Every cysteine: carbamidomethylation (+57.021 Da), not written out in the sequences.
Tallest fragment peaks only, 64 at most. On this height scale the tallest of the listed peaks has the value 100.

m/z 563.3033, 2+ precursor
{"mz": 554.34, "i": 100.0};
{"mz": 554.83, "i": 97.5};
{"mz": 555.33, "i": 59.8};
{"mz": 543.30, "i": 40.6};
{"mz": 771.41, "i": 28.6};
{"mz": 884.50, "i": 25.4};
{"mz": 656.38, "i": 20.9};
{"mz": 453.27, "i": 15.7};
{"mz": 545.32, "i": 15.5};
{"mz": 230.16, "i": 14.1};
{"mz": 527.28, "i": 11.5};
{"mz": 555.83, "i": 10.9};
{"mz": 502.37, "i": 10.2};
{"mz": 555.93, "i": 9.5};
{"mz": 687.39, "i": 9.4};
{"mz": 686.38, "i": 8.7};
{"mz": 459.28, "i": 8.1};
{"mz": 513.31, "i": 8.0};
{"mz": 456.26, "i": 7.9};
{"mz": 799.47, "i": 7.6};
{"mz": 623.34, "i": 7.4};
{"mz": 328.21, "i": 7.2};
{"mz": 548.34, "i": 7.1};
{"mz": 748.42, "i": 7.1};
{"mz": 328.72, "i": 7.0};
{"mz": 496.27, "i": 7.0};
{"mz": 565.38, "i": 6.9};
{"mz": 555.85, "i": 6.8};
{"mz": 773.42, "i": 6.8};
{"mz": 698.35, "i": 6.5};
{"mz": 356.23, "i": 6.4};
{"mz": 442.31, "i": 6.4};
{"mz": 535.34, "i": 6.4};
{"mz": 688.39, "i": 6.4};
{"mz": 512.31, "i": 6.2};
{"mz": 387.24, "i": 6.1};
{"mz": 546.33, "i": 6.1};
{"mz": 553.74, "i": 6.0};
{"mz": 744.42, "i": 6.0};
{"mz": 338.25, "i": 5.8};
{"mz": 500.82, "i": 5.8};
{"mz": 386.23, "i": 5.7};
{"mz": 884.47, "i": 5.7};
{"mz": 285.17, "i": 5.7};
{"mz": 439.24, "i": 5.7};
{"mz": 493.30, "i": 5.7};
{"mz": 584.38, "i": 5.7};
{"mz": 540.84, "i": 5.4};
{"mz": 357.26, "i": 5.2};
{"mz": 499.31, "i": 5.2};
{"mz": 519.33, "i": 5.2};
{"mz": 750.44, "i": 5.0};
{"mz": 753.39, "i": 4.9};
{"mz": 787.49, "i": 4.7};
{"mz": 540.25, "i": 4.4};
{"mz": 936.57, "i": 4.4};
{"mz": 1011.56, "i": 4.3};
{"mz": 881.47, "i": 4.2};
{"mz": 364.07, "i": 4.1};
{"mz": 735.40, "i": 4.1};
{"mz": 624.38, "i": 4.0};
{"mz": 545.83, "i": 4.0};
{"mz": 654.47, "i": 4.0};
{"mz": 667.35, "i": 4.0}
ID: QIIDISHGSR (confidence 99%)
Modifications: none
Molecular formula: C47H80N16O16
Precursor error: -1.6 ppm
Bonds covered: 6 of 9
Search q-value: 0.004
From protein: ERAD-associated E3 ubiquitin-protein ligase DOA10 (SSM4, P40318)
Location: 1241-1250
Organism: Saccharomyces cerevisiae
Precursor neutral mass: 1124.592 Da
Fragment matches:
{"mz": 554.34, "i": 100.0} precursor-H2O++;
{"mz": 554.83, "i": 97.5} ?;
{"mz": 555.33, "i": 59.8} ?;
{"mz": 543.30, "i": 40.6} y5+;
{"mz": 771.41, "i": 28.6} y7+;
{"mz": 884.50, "i": 25.4} y8+;
{"mz": 656.38, "i": 20.9} y6+;
{"mz": 453.27, "i": 15.7} b4-NH3+;
{"mz": 545.32, "i": 15.5} ?;
{"mz": 230.16, "i": 14.1} ?;
{"mz": 527.28, "i": 11.5} ?;
{"mz": 555.83, "i": 10.9} ?;
{"mz": 502.37, "i": 10.2} ?;
{"mz": 555.93, "i": 9.5} ?;
{"mz": 687.39, "i": 9.4} ?;
{"mz": 686.38, "i": 8.7} ?;
{"mz": 459.28, "i": 8.1} ?;
{"mz": 513.31, "i": 8.0} ?;
{"mz": 456.26, "i": 7.9} y4+;
{"mz": 799.47, "i": 7.6} ?;
{"mz": 623.34, "i": 7.4} ?;
{"mz": 328.21, "i": 7.2} ?;
{"mz": 548.34, "i": 7.1} ?;
{"mz": 748.42, "i": 7.1} ?;
{"mz": 328.72, "i": 7.0} y6++;
{"mz": 496.27, "i": 7.0} ?;
{"mz": 565.38, "i": 6.9} b5-H2O+;
{"mz": 555.85, "i": 6.8} ?;
{"mz": 773.42, "i": 6.8} ?;
{"mz": 698.35, "i": 6.5} ?;
{"mz": 356.23, "i": 6.4} ?;
{"mz": 442.31, "i": 6.4} a4+;
{"mz": 535.34, "i": 6.4} ?;
{"mz": 688.39, "i": 6.4} ?;
{"mz": 512.31, "i": 6.2} ?;
{"mz": 387.24, "i": 6.1} ?;
{"mz": 546.33, "i": 6.1} ?;
{"mz": 553.74, "i": 6.0} ?;
{"mz": 744.42, "i": 6.0} ?;
{"mz": 338.25, "i": 5.8} b3-NH3+;
{"mz": 500.82, "i": 5.8} ?;
{"mz": 386.23, "i": 5.7} y7++;
{"mz": 884.47, "i": 5.7} ?;
{"mz": 285.17, "i": 5.7} ?;
{"mz": 439.24, "i": 5.7} y4-NH3+;
{"mz": 493.30, "i": 5.7} ?;
{"mz": 584.38, "i": 5.7} ?;
{"mz": 540.84, "i": 5.4} ?;
{"mz": 357.26, "i": 5.2} ?;
{"mz": 499.31, "i": 5.2} y9++;
{"mz": 519.33, "i": 5.2} ?;
{"mz": 750.44, "i": 5.0} ?;
{"mz": 753.39, "i": 4.9} y7-H2O+;
{"mz": 787.49, "i": 4.7} ?;
{"mz": 540.25, "i": 4.4} ?;
{"mz": 936.57, "i": 4.4} ?;
{"mz": 1011.56, "i": 4.3} ?;
{"mz": 881.47, "i": 4.2} ?;
{"mz": 364.07, "i": 4.1} ?;
{"mz": 735.40, "i": 4.1} ?;
{"mz": 624.38, "i": 4.0} ?;
{"mz": 545.83, "i": 4.0} ?;
{"mz": 654.47, "i": 4.0} ?;
{"mz": 667.35, "i": 4.0} ?

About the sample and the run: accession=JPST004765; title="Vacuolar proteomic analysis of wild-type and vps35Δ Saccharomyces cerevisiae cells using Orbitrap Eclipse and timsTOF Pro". Organism: Saccharomyces cerevisiae. Vacuoles isolated from stationary-phase yeast cells; label-free LC-MS/MS acquired on Orbitrap Eclipse and timsTOF Pro for cross-validation. Sample conditions: strain: BY4741; material: isolated vacuoles; genotype: vps35 deletion; time: stationary phase. The protease here was trypsin. Low-resolution MS/MS; allow 0.5 m/z on fragment masses.